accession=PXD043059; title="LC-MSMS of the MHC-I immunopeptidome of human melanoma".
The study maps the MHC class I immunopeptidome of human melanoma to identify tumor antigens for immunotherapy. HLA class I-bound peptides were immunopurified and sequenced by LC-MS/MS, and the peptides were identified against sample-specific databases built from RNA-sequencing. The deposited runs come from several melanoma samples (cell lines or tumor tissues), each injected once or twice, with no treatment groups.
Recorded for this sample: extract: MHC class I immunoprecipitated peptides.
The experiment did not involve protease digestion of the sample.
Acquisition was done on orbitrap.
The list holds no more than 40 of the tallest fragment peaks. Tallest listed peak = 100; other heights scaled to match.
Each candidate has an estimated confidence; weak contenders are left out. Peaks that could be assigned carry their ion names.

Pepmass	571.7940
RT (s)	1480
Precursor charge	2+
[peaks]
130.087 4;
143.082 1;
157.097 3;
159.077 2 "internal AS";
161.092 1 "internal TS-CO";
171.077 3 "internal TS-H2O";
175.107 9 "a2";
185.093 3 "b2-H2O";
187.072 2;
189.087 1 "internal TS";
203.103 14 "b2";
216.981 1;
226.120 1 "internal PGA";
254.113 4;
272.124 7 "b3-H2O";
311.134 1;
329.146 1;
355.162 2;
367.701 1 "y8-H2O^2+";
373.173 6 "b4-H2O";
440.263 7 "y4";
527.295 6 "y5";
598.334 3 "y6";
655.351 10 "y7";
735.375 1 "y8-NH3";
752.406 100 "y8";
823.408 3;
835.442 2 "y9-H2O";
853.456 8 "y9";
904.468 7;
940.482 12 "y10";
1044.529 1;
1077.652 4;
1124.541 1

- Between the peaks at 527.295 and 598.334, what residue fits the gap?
  Difference 71.039, in line with alanine (A) (residue mass 71.037).

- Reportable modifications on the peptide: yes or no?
  No, none.

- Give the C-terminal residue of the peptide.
  Arginine [R].

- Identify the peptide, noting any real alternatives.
  TTSTPGASPAPR 99%